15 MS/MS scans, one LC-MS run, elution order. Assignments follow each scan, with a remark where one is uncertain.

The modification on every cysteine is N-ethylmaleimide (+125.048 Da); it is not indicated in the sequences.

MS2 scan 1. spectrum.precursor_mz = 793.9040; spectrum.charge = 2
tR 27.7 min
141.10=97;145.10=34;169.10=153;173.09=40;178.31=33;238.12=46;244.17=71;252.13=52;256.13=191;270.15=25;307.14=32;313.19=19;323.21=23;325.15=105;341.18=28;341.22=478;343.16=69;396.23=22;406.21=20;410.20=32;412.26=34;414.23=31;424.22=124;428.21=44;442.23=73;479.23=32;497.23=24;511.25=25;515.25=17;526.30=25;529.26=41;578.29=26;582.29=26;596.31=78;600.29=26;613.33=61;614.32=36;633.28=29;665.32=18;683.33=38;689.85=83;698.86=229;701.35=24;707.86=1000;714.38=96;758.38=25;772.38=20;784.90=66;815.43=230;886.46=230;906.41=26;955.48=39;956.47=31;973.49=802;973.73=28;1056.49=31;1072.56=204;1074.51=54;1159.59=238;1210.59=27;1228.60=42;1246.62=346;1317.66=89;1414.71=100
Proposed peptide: ATPASSVSATTSNAPPK
Chance of being right: 0.99
Calculated mass: 1585.7948 Da
Identified fragments: 141.10 -> int PA-CO; 145.10 -> a_2; 169.10 -> int PA; 173.09 -> b_2; 238.12 -> int PAS-H2O; 244.17 -> y_2; 252.13 -> b_3-H2O; 256.13 -> int PAS; 270.15 -> b_3; 313.19 -> a_4; 323.21 -> y_3-H2O; 341.18 -> b_4; 341.22 -> y_3; 343.16 -> int PASS; 410.20 -> b_5-H2O; 412.26 -> y_4; 428.21 -> b_5; 442.23 -> int PASSV; 497.23 -> b_6-H2O; 515.25 -> b_6; 526.30 -> y_5; 529.26 -> int PASSVS; 596.31 -> b_7-H2O; 613.33 -> y_6; 614.32 -> b_7; 683.33 -> b_8-H2O; 698.86 -> y_15-H2O 2+; 701.35 -> b_8; 707.86 -> y_15 2+; 714.38 -> y_7; 758.38 -> y_16 2+; 784.90 -> prec-H2O 2+; 815.43 -> y_8; 886.46 -> y_9; 955.48 -> y_10-H2O; 956.47 -> b_11-H2O; 973.49 -> y_10; 1072.56 -> y_11; 1159.59 -> y_12; 1246.62 -> y_13; 1317.66 -> y_14; 1414.71 -> y_15

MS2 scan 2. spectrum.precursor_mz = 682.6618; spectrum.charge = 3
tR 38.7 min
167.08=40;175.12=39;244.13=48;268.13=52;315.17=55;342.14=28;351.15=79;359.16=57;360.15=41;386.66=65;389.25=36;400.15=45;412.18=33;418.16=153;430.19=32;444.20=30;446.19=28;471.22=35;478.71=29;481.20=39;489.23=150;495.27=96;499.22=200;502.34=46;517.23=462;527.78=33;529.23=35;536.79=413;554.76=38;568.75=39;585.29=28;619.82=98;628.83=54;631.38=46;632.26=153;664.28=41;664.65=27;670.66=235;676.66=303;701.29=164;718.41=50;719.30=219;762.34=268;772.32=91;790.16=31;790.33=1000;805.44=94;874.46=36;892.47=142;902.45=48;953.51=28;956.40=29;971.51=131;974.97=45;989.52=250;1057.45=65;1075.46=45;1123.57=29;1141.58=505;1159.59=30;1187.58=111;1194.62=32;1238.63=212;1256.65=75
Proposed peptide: RGDSTDSAPS[Dehydrated]TPSSSEITIR
Chance of being right: 0.55
Next best: RGDSTDSAPST[Dehydrated]PSSSEITIR (confidence 0.35)
Positional isomers that this scan does not fully resolve.
Identified fragments (top candidate): 167.08 -> int PS[Dehydrated]; 175.12 -> y_1; 268.13 -> int PS[Dehydrated]T; 351.15 -> b_7-H2O 2+; 359.16 -> int PSSS; 360.15 -> b_7 2+; 386.66 -> b_8-H2O 2+; 389.25 -> y_3; 444.20 -> b_9 2+; 478.71 -> b_10 2+; 495.27 -> y_9 2+; 502.34 -> y_4; 529.23 -> b_11 2+; 536.79 -> y_10-H2O 2+; 568.75 -> b_12-H2O 2+; 619.82 -> y_12-H2O 2+; 628.83 -> y_12 2+; 631.38 -> y_5; 632.26 -> b_6; 676.66 -> prec-H2O 3+; 701.29 -> b_7-H2O; 718.41 -> y_6; 719.30 -> b_7; 762.34 -> a_8; 772.32 -> b_8-H2O; 790.33 -> b_8; 805.44 -> y_7; 874.46 -> y_8-H2O; 892.47 -> y_8; 956.40 -> b_10; 971.51 -> y_9-H2O; 989.52 -> y_9; 1057.45 -> b_11; 1141.58 -> y_11-H2O; 1159.59 -> y_11; 1238.63 -> y_12-H2O; 1256.65 -> y_12

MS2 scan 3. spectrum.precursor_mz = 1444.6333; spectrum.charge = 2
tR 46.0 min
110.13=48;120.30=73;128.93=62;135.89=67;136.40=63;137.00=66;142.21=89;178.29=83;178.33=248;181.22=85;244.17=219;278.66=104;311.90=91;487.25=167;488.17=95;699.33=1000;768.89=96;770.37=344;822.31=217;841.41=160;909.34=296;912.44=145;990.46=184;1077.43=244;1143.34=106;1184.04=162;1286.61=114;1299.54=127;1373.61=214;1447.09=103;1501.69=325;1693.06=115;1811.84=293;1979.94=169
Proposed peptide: MFDGAGNESPAPAAAGASTSGEAAAPN[Deamidated]GDAPK
Chance of being right: 0.90
Calculated mass: 2887.2566 Da
Organism: Rhodotorula toruloides
Identified fragments: 244.17 -> y_2; 487.25 -> y_5; 699.33 -> y_7; 770.37 -> y_8; 822.31 -> b_8; 841.41 -> y_9; 909.34 -> b_9; 912.44 -> y_10; 990.46 -> y_23 2+; 1077.43 -> b_11; 1184.04 -> y_27 2+; 1299.54 -> b_14-NH3; 1373.61 -> y_15; 1501.69 -> y_17; 1811.84 -> y_21; 1979.94 -> y_23

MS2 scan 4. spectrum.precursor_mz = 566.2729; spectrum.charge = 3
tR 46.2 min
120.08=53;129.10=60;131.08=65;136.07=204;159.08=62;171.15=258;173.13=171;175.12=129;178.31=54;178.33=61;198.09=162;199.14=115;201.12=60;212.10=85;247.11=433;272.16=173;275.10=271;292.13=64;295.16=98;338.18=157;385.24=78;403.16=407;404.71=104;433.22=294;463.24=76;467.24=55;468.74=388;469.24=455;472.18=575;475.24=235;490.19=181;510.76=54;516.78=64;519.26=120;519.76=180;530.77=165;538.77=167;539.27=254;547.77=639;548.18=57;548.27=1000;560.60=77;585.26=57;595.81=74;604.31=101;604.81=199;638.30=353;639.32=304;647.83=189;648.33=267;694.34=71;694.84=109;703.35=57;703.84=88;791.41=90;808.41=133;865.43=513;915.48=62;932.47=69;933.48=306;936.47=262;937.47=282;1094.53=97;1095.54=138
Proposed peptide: [Glu->pyro-Glu]-EYQSLGTAGGLYHYR
Chance of being right: 0.75
Identified fragments: 131.08 -> int GT-CO; 136.07 -> immonium Y; 159.08 -> int GT; 173.13 -> int SL-CO; 175.12 -> y_1; 201.12 -> int SL; 247.11 -> a_2; 272.16 -> int LGT; 275.10 -> b_2; 292.13 -> int YQ; 338.18 -> y_2; 403.16 -> b_3; 404.71 -> y_6 2+; 433.22 -> y_7 2+; 468.74 -> y_8 2+; 469.24 -> y_8 2+ iso1; 472.18 -> b_4-H2O; 475.24 -> y_3; 490.19 -> b_4; 519.26 -> y_9 2+; 538.77 -> y_10-H2O 2+; 547.77 -> y_10 2+; 560.60 -> prec-NH3 3+; 585.26 -> b_5-H2O; 604.31 -> y_11 2+; 638.30 -> y_4; 639.32 -> y_12-NH3 2+; 647.83 -> y_12 2+; 648.33 -> y_12 2+ iso1; 703.35 -> y_13-NH3 2+; 808.41 -> y_6; 865.43 -> y_7; 936.47 -> y_8; 937.47 -> y_8 iso1; 1094.53 -> y_10

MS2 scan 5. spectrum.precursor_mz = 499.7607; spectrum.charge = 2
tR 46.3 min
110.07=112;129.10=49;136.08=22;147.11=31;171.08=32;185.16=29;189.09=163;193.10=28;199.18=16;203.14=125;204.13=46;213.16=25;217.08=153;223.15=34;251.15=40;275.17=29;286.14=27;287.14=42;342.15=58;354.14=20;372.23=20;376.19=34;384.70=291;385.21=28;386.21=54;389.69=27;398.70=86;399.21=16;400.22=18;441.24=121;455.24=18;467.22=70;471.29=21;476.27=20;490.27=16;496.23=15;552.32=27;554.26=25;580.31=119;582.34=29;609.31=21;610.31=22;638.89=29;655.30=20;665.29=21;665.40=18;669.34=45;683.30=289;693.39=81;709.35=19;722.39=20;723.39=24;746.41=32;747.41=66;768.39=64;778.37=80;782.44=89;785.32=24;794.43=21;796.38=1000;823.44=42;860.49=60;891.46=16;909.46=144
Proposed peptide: SELSHELIA
Chance of being right: 0.95
Calculated mass: 997.5080 Da
Identified fragments: 110.07 -> immonium H; 189.09 -> a_2; 203.14 -> y_2; 217.08 -> b_2; 342.15 -> b_6 2+; 354.14 -> int SHE; 389.69 -> b_7-H2O 2+; 398.70 -> b_7 2+; 455.24 -> b_8 2+; 467.22 -> int ELSH; 554.26 -> b_5; 655.30 -> a_6; 665.29 -> b_6-H2O; 683.30 -> b_6; 768.39 -> a_7; 778.37 -> b_7-H2O; 782.44 -> y_7; 796.38 -> b_7; 891.46 -> b_8-H2O; 909.46 -> b_8

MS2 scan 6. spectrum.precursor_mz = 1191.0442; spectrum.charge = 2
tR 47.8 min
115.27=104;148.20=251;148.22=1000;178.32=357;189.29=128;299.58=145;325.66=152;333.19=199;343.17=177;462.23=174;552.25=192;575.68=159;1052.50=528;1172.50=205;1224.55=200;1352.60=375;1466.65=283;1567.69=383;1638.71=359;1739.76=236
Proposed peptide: GGAGGAAGAATATNGAGDGFTGDIEASR as its M+1 isotope
Chance of being right: 0.90
Calculated mass: 2379.0687 Da
Identified fragments: 333.19 -> y_3; 462.23 -> y_4; 552.25 -> b_9-H2O; 1052.50 -> y_10; 1224.55 -> y_12; 1352.60 -> y_14; 1466.65 -> y_15; 1567.69 -> y_16; 1638.71 -> y_17; 1739.76 -> y_18

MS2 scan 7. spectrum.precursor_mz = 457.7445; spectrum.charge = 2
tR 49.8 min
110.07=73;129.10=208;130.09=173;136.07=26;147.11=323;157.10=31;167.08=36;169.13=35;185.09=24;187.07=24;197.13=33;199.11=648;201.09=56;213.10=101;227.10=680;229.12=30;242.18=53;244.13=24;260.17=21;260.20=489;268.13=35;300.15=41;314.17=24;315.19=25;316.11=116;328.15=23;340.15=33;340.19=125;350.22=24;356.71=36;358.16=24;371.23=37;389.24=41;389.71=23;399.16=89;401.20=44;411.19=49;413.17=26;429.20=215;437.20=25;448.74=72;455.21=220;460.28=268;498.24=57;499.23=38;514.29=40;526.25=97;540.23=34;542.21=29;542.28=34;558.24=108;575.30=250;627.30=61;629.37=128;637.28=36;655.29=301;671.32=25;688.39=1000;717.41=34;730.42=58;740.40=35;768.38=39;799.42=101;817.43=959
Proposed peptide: PELDAEIK
Chance of being right: 0.99
Calculated mass: 913.4757 Da
Identified fragments: 129.10 -> y_1-H2O; 130.09 -> y_1-NH3; 147.11 -> y_1; 187.07 -> int DA; 199.11 -> a_2; 201.09 -> int AE; 227.10 -> b_2; 229.12 -> int LD; 242.18 -> y_2-H2O; 260.20 -> y_2; 300.15 -> int LDA; 314.17 -> int AEI; 316.11 -> int DAE; 340.15 -> int ELD-H2O; 340.19 -> b_3; 358.16 -> int ELD; 371.23 -> y_3-H2O; 389.24 -> y_3; 429.20 -> int ELDA; 437.20 -> b_4-H2O; 448.74 -> prec-H2O 2+; 455.21 -> b_4; 460.28 -> y_4; 526.25 -> b_5; 575.30 -> y_5; 627.30 -> a_6; 637.28 -> b_6-H2O; 655.29 -> b_6; 688.39 -> y_6; 768.38 -> b_7; 799.42 -> y_7-H2O; 817.43 -> y_7

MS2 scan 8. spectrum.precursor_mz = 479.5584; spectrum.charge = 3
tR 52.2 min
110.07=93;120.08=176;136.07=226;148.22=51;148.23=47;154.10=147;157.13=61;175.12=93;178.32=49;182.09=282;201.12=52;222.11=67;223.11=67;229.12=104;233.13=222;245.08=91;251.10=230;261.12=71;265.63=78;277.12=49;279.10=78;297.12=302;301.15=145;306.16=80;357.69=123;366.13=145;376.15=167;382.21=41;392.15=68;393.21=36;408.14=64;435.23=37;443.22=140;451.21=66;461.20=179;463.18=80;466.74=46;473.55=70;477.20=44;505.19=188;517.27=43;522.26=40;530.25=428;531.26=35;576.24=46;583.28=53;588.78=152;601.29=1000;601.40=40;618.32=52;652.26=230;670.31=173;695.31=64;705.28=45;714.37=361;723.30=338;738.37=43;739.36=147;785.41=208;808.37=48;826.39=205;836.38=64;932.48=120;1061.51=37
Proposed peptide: PYDEFAIASHMR
Chance of being right: 0.99
Calculated mass: 1435.6554 Da
Identified fragments: 110.07 -> immonium H; 120.08 -> immonium F; 136.07 -> immonium Y; 175.12 -> y_1; 222.11 -> y_3 2+; 233.13 -> a_2; 245.08 -> int DE; 251.10 -> int YD-CO; 261.12 -> b_2; 265.63 -> y_4 2+; 277.12 -> int EF; 279.10 -> int YD; 301.15 -> y_5 2+; 306.16 -> y_2; 357.69 -> y_6 2+; 376.15 -> b_3; 392.15 -> int DEF; 393.21 -> y_7 2+; 408.14 -> int YDE; 443.22 -> y_3; 463.18 -> int DEFA; 466.74 -> y_8 2+; 473.55 -> prec-H2O 3+; 477.20 -> a_4; 505.19 -> b_4; 522.26 -> y_9-H2O 2+; 530.25 -> y_4; 531.26 -> y_9 2+; 583.28 -> y_5-H2O; 588.78 -> y_10 2+; 601.29 -> y_5; 652.26 -> b_5; 670.31 -> y_11 2+; 695.31 -> a_6; 705.28 -> b_6-H2O; 714.37 -> y_6; 723.30 -> b_6; 785.41 -> y_7; 836.38 -> b_7; 932.48 -> y_8; 1061.51 -> y_9

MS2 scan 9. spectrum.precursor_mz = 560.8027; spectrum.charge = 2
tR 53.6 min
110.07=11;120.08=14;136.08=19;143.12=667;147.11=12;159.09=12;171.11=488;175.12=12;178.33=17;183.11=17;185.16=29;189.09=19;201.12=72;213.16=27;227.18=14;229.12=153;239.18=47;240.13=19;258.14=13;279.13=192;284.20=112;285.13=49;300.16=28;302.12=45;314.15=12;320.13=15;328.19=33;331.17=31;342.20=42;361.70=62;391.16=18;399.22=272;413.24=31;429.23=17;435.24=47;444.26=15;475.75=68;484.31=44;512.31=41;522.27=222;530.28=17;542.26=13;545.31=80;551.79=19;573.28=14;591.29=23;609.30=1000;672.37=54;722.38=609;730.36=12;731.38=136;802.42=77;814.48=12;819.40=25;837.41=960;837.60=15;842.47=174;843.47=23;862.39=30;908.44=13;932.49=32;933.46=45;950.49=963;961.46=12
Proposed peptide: AVLDISSRPY
Chance of being right: 0.99
Calculated mass: 1119.5924 Da
Identified fragments: 136.08 -> immonium Y; 143.12 -> a_2; 171.11 -> b_2; 183.11 -> int IS-H2O; 185.16 -> int VL-CO; 201.12 -> int IS; 213.16 -> int VL; 229.12 -> int LD; 279.13 -> y_2; 284.20 -> b_3; 328.19 -> int VLD; 331.17 -> int SSR; 342.20 -> int LDI; 361.70 -> y_6 2+; 399.22 -> b_4; 429.23 -> int LDIS; 435.24 -> y_3; 475.75 -> y_8 2+; 484.31 -> a_5; 512.31 -> b_5; 522.27 -> y_4; 591.29 -> y_5-H2O; 609.30 -> y_5; 722.38 -> y_6; 814.48 -> a_8; 819.40 -> y_7-H2O; 837.41 -> y_7; 842.47 -> b_8; 932.49 -> y_8-H2O; 933.46 -> y_8-NH3; 950.49 -> y_8

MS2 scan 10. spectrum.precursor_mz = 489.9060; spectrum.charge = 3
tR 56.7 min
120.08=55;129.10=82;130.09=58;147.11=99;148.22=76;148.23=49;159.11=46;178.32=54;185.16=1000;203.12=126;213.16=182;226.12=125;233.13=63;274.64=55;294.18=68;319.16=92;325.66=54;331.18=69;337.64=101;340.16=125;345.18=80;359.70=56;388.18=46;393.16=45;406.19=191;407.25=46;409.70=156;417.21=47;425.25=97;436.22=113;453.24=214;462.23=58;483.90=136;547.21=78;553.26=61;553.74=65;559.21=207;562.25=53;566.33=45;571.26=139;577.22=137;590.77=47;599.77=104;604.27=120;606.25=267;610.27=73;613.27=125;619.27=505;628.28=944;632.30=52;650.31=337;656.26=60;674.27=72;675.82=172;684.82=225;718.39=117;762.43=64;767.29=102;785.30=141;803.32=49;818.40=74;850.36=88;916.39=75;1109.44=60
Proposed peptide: VIGGPQIEPFSGDK + an aluminium ion in place of three protons (+23.958 Da) (site open)
Chance of being right: 0.90
Identified fragments: 120.08 -> immonium F; 129.10 -> y_1-H2O; 130.09 -> y_1-NH3; 147.11 -> y_1; 185.16 -> a_2; 213.16 -> b_2; 226.12 -> int PQ; 319.16 -> y_3; 325.66 -> y_6 2+; 340.16 -> int GGPQ; 388.18 -> y_4-H2O; 393.16 -> y_7-H2O 2+; 406.19 -> y_4; 483.90 -> prec-H2O 3+; 553.26 -> y_5; 562.25 -> y_10-H2O 2+; 571.26 -> y_10 2+; 590.77 -> y_11-H2O 2+; 599.77 -> y_11 2+; 619.27 -> y_12-H2O 2+; 628.28 -> y_12 2+; 632.30 -> y_6-H2O; 650.31 -> y_6; 675.82 -> y_13-H2O 2+; 684.82 -> y_13 2+; 785.30 -> y_7-H2O; 803.32 -> y_7; 818.40 -> b_8; 916.39 -> y_8

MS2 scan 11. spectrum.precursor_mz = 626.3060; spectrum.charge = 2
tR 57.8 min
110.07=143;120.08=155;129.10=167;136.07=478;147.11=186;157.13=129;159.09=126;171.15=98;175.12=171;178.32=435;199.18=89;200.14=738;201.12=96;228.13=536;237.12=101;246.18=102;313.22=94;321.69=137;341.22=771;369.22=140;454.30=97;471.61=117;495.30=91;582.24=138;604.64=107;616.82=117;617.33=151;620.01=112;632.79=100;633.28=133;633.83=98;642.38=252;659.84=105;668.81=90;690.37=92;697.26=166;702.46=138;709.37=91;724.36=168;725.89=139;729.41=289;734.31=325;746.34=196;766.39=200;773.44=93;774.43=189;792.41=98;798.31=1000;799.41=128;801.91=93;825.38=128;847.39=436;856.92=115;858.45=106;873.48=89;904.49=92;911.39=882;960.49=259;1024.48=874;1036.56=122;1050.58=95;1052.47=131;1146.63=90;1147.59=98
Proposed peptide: NLLITDEM[Oxidation]MR
Chance of being right: 0.50
Next best: NLLITDEMM[Oxidation]R (confidence 0.45)
Positional isomers that this scan does not fully resolve.
Identified fragments (top candidate): 175.12 -> y_1; 200.14 -> a_2; 228.13 -> b_2; 313.22 -> a_3; 341.22 -> b_3; 454.30 -> b_4; 582.24 -> y_4; 697.26 -> y_5; 734.31 -> y_6-CH4SO; 798.31 -> y_6; 847.39 -> y_7-CH4SO; 911.39 -> y_7; 1024.48 -> y_8

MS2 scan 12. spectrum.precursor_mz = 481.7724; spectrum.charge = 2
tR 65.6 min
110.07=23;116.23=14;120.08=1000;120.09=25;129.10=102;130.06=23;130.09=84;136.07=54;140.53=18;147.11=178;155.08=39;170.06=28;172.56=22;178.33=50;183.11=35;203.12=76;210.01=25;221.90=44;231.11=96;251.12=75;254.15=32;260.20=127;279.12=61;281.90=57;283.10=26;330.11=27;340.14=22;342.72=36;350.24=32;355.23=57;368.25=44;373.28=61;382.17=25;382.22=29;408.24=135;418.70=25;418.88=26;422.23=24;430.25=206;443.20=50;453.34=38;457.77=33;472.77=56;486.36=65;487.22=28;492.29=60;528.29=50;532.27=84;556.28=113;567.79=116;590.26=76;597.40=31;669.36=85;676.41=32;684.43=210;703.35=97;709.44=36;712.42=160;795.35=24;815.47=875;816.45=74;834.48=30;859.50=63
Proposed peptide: FMSE[Dehydrated]LILK
Chance of being right: 0.60
Next best: FMS[Dehydrated]ELILK (confidence 0.30)
Positional isomers that this scan does not fully resolve.
Identified fragments (top candidate): 120.08 -> immonium F; 129.10 -> y_1-H2O; 130.09 -> y_1-NH3; 147.11 -> y_1; 251.12 -> a_2; 260.20 -> y_2; 279.12 -> b_2; 330.11 -> int MSE[Dehydrated]; 342.72 -> y_6 2+; 373.28 -> y_3; 408.24 -> y_7 2+; 443.20 -> int MSE[Dehydrated]L; 472.77 -> prec-H2O 2+; 486.36 -> y_4; 590.26 -> b_5; 597.40 -> y_5; 684.43 -> y_6; 703.35 -> b_6; 815.47 -> y_7

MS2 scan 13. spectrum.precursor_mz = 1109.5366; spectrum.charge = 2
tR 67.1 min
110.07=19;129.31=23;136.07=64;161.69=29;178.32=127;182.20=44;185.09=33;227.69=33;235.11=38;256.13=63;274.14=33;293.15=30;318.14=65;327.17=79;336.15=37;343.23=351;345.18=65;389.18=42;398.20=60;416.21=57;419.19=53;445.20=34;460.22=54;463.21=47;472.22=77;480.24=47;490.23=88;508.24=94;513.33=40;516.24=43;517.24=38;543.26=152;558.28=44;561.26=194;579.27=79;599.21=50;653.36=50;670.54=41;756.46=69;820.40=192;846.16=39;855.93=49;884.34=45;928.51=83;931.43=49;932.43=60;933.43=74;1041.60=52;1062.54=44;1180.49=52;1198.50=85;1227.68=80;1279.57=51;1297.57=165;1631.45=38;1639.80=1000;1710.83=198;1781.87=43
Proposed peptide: YATTAAPSCADLGDGSVAVPVK
Chance of being right: 0.99
Calculated mass: 2217.0623 Da
Identified fragments: 136.07 -> immonium Y; 185.09 -> int PS; 235.11 -> b_2; 256.13 -> int APS; 318.14 -> b_3-H2O; 327.17 -> int AAPS; 336.15 -> b_3; 343.23 -> y_3; 345.18 -> int ATTA; 419.19 -> b_4-H2O; 480.24 -> a_5; 490.23 -> b_5-H2O; 508.24 -> b_5; 513.33 -> y_5; 561.26 -> b_6-H2O; 579.27 -> b_6; 599.21 -> int PSCAD; 756.46 -> y_8; 820.40 -> y_16 2+; 855.93 -> y_17 2+; 928.51 -> y_10; 1041.60 -> y_11; 1639.80 -> y_16; 1710.83 -> y_17; 1781.87 -> y_18

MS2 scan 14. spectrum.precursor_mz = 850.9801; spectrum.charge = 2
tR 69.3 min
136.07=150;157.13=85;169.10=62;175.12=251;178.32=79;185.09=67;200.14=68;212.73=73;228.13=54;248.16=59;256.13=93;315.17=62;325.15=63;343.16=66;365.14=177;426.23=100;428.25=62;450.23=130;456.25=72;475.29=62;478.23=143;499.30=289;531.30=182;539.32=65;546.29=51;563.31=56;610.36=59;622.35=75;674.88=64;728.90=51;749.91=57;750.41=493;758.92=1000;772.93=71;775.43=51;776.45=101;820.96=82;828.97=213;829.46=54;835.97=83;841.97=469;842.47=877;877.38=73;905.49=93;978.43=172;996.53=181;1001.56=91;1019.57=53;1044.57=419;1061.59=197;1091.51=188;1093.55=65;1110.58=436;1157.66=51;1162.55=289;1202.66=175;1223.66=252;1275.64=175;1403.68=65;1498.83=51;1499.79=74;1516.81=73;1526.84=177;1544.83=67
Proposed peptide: ALPASSLPTAHRPVQR
Chance of being right: 0.85
Calculated mass: 1699.9482 Da
Identified fragments: 157.13 -> a_2; 169.10 -> int PA; 175.12 -> y_1; 200.14 -> int VQ-CO; 228.13 -> int VQ; 256.13 -> int PAS; 343.16 -> int PASS; 456.25 -> int PASSL; 499.30 -> y_4; 531.30 -> y_9 2+; 622.35 -> b_7-H2O; 674.88 -> y_12 2+; 749.91 -> y_14-H2O 2+; 750.41 -> y_14-NH3 2+; 758.92 -> y_14 2+; 775.43 -> y_6-NH3; 841.97 -> prec-H2O 2+; 842.47 -> prec-NH3 2+; 1044.57 -> y_9-NH3; 1061.59 -> y_9; 1157.66 -> y_10-NH3; 1202.66 -> b_12; 1498.83 -> y_14-H2O; 1499.79 -> y_14-NH3; 1526.84 -> b_15

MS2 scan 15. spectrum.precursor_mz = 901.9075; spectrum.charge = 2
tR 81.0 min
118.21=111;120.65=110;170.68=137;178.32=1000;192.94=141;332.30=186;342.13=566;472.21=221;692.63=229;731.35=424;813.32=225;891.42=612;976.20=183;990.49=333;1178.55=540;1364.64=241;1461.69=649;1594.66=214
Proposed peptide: PEDPWGMVGQADELMK
Chance of being right: 0.90
Calculated mass: 1801.8015 Da
Identified fragments: 342.13 -> b_3; 731.35 -> y_13 2+; 813.32 -> b_7; 891.42 -> y_8; 990.49 -> y_9; 1178.55 -> y_11; 1364.64 -> y_12; 1461.69 -> y_13

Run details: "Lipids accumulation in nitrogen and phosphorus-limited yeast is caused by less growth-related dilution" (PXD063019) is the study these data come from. Species in the dataset: Yarrowia lipolytica and Rhodotorula toruloides. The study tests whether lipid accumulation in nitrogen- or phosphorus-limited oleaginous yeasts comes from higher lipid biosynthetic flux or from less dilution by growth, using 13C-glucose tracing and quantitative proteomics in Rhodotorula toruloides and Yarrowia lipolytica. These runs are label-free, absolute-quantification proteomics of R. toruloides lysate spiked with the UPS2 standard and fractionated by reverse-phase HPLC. The sample was digested using trypsin. Ions fragmented via HCD.